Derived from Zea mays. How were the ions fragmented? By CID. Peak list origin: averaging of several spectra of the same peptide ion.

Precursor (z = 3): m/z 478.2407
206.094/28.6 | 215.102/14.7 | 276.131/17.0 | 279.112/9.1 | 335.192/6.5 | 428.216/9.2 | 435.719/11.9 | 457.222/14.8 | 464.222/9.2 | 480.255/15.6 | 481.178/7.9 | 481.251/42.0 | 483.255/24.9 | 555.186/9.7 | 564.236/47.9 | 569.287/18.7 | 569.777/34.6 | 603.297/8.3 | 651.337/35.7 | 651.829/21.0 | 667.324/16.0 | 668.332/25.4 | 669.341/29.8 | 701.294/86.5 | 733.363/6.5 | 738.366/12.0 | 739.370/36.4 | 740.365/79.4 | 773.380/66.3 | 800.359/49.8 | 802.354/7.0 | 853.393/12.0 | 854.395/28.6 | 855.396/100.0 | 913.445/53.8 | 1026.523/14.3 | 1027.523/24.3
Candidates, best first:
#1 MFQILVHC[Carbamidomethyl]QEK	0.99
Chemical formula: C63H101N17O17S2
Monoisotopic mass: 1431.7003 Da
Explained intensity: 29%
Bond coverage: 6 of 10
Residues whose order the peaks leave open: M1-F2, C8-K11
Peak identities: 564.236 -> y4; 701.294 -> y5; 800.359 -> y6; 913.445 -> y7; 457.222 -> y7^2+; 1026.523 -> y8; 279.112 -> b2; 569.287 -> y9-NH3^2+; 555.186 -> internal HC[Carbamidomethyl]QE